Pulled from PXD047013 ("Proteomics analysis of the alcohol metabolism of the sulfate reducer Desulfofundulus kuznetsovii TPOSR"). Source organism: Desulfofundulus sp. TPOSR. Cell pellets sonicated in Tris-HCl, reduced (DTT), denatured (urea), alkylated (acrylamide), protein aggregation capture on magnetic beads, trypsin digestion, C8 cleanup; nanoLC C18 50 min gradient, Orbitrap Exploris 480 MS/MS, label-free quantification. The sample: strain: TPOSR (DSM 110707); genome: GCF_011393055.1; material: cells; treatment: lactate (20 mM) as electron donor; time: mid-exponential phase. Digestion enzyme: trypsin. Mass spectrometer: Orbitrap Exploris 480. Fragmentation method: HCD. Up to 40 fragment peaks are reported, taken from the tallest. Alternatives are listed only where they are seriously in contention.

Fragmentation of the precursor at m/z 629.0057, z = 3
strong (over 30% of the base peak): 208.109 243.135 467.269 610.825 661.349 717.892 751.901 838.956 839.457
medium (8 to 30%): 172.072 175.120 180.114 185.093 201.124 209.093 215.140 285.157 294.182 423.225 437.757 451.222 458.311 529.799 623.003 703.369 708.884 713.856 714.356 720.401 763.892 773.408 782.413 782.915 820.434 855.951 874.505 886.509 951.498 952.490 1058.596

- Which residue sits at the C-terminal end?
  Arginine, i.e. R.

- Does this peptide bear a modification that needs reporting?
  Yes. Mods: cyclisation to pyroglutamate on the N-terminus.

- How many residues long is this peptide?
  It contains 17 residues.

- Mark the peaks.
  y1 +R (175.12), y4 +VLA (458.31), y6 +FD (720.40), y8^2 +GR (467.27), y11^2 +GTE (610.83), y12^2 +T (661.35), y13^2 +L (717.89), y14^2 +E (782.41), y15^2 +L (838.96), b2 +(pyro)-QP (209.09), b4 +LE (451.22), b16^2 (855.95), y13-H2O^2 (708.88), y14-H2O^2 (773.41), a3 (294.18), a4 (423.23), p-H2O^3 (623.00), LT internal (215.14), LE internal (243.14), y14^2+i (782.92)

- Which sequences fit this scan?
  (pyro)-QPLELTGTEGRFDVLAR 90%

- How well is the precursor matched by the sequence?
  Using the theoretical m/z of 628.9987, one obtains an error of +11.2 ppm.

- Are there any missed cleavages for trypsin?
  1, namely after R11.

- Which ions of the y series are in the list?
  y1, y4, y6, y8, y11, y12, y13, y14 and y15.

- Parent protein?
  Small ribosomal subunit protein uS9 (rpsI, A0A1M6GB14, Desulfofundulus thermosubterraneus), residues 50 to 66.